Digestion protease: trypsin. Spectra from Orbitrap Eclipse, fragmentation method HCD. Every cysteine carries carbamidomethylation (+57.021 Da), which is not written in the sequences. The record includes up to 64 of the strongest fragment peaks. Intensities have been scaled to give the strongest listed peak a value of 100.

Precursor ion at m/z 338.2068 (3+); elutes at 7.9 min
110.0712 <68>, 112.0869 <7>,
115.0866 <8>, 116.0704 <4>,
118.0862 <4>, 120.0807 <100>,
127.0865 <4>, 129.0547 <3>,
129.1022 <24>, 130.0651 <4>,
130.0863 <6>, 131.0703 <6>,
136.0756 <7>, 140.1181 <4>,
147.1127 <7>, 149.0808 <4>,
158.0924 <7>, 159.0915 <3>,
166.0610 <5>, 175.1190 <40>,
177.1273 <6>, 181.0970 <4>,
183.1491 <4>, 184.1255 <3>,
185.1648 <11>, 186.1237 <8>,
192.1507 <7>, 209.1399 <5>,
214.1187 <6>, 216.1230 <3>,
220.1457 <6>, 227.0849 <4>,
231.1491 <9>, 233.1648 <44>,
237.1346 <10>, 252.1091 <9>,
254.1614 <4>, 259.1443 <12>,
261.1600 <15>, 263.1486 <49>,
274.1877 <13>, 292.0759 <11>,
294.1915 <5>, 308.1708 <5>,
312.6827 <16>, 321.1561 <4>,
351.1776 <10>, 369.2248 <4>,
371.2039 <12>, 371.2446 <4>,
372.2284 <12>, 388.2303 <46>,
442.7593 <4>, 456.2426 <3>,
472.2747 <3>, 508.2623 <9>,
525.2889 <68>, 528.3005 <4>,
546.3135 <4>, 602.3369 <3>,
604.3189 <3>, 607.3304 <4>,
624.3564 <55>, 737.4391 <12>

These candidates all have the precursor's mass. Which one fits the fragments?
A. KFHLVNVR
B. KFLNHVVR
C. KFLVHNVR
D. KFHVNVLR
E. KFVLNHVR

Answer: C, KFLVHNVR. Number of matched b and y ions: 6 for A, 7 for B, 10 for C, 4 for D and 7 for E.

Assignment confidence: 99%
Peak annotations: {"imm H": 110.0712, "imm R-NH3": 112.0869, "imm F": 120.0807, "y(1)-NH3+": 158.0924, "y(1)+": 175.1190, "b(3)-H2O++": 186.1237, "VH-CO internal": 209.1399, "NV internal": 214.1187, "FL-CO internal": 233.1648, "VH internal": 237.1346, "HN internal": 252.1091, "b(2)-NH3+": 259.1443, "FL internal": 261.1600, "y(4)++": 263.1486, "y(2)+": 274.1877, "y(5)++": 312.6827, "VHN internal": 351.1776, "y(6)++": 369.2248, "y(3)-NH3+": 371.2039, "b(3)-H2O+": 371.2446, "b(3)-NH3+": 372.2284, "y(3)+": 388.2303, "y(7)++": 442.7593, "y(4)-NH3+": 508.2623, "y(4)+": 525.2889, "y(5)-NH3+": 607.3304, "y(5)+": 624.3564, "y(6)+": 737.4391}